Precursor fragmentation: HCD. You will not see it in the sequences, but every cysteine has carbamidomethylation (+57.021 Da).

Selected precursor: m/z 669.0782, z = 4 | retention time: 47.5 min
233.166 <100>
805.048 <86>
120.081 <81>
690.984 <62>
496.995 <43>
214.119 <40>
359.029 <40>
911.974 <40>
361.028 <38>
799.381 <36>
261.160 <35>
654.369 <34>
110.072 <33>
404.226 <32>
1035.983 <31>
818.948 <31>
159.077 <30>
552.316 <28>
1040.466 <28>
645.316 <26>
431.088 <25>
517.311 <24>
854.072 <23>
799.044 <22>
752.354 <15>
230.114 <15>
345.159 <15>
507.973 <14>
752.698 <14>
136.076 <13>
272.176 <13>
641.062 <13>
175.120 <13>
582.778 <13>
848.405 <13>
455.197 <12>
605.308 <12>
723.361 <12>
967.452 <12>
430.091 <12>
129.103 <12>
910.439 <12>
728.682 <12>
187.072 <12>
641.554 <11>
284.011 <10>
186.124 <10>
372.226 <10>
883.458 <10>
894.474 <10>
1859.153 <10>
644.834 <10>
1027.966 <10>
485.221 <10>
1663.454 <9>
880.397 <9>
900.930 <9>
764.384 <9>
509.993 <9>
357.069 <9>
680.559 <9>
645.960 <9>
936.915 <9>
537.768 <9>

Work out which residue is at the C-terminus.
Arginine, i.e. R.

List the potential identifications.
1. IFSAAIHDYEHTGTTNNFHIQTR 0.99

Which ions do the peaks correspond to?
233.166	a2
805.048	y21^3
120.081	imm F
690.984	y17^3
261.160	b2
654.369	y5
110.072	imm H
404.226	y3
1035.983	y17^2
159.077	int. SA
517.311	y4
854.072	y22^3
752.354	y19^3
230.114	int. QT
136.076	imm Y
175.120	y1
967.452	y16^2
728.682	y18^3
644.834	y11^2
900.930	y15-H2O^2